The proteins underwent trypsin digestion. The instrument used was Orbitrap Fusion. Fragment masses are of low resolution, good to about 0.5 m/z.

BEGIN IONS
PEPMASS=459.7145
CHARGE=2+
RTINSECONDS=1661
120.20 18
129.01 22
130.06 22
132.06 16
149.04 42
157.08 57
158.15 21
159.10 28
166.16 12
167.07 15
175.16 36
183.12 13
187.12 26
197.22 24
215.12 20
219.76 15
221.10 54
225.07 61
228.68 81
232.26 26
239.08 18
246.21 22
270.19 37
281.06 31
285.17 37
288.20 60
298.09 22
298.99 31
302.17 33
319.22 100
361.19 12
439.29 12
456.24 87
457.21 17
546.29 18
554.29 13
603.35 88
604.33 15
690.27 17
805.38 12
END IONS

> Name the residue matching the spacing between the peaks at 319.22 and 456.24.
Delta = 137.02; match: histidine (H) (residue mass 137.06).

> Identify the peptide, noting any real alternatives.
EWFHSGR [99%]

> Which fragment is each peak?
120.20 [F immonium], 157.08 [y1-H2O], 159.10 [W immonium], 175.16 [y1], 215.12 [y2-NH3], 219.76 [y4-H2O²⁺], 228.68 [y4²⁺], 232.26 [y2], 288.20 [a2], 298.09 [b2-H2O], 302.17 [y5²⁺ or y3-NH3], 319.22 [y3], 439.29 [y4-NH3], 456.24 [y4], 457.21 [y4 iso1], 603.35 [y5], 604.33 [y5 iso1]

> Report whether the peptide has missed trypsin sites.
No, none.

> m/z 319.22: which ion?
The peak at m/z 319.22 is y3: the last 3 residues (SGR), charge 1+.